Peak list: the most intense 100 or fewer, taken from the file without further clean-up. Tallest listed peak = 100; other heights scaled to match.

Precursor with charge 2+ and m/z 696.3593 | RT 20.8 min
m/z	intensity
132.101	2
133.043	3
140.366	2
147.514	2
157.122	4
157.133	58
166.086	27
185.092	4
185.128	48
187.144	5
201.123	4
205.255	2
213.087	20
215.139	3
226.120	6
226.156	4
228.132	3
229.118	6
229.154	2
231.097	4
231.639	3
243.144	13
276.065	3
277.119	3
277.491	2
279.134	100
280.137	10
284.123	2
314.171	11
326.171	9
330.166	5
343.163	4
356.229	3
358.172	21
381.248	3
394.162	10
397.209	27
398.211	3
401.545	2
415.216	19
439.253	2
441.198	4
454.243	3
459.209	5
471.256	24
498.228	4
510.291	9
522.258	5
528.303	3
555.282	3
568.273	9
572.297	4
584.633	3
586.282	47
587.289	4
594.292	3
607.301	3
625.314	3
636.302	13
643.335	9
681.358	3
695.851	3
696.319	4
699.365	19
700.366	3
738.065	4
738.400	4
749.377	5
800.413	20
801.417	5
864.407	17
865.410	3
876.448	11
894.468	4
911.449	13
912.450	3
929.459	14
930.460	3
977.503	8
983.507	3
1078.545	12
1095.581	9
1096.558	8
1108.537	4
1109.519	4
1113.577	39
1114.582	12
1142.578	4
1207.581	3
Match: ALETIDINKDPY
ID confidence: near certain
Theoretical neutral mass: 1390.6980 Da; Explained intensity: 66%; Cleavages seen: 9 of 11; Protein match: Splicing factor 3A subunit 2 (Sf3a2, Q62203); Location: 34-45; Neutral mass: 1390.704 Da; Residues whose order the peaks leave open: A1-L2, P11-Y12
Assigned peaks: 157.133 (a2), 185.092 (int(DP-CO)), 185.128 (b2), 187.144 (int(TI-CO)), 201.123 (int(ID-CO)), 213.087 (int(DP)), 215.139 (int(TI)), 228.132 (int(IN)), 229.118 (int(ID)), 231.097 (int(ET)), 243.144 (int(NK)), 279.134 (y2), 280.137 (y2 isotope), 314.171 (b3), 330.166 (int(TID)), 343.163 (int(DIN)), 356.229 (int(INK)), 358.172 (int(NKD)), 394.162 (y3), 397.209 (b4-H2O), 398.211 (b4-H2O isotope), 415.216 (b4), 459.209 (int(ETID)), 471.256 (int(DINK)), 510.291 (b5-H2O), 522.258 (y4), 528.303 (b5), 625.314 (b6-H2O), 636.302 (y5), 643.335 (b6), 738.400 (b7-H2O), 749.377 (y6), 864.407 (y7), 865.410 (y7 isotope), 977.503 (y8), 1078.545 (y9), 1095.581 (b10-H2O), 1096.558 (b10-NH3), 1113.577 (b10), 1114.582 (b10 isotope), 1207.581 (y10)

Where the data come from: Sample species: Mus musculus. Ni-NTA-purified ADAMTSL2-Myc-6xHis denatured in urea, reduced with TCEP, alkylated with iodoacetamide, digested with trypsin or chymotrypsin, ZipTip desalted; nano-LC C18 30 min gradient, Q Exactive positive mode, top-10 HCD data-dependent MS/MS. Conditions of this sample: strain: HEK293T (expression host); material: purified recombinant ADAMTSL2-Myc-6xHis protein. Protease for the digest: chymotrypsin. Setup: Q Exactive, HCD.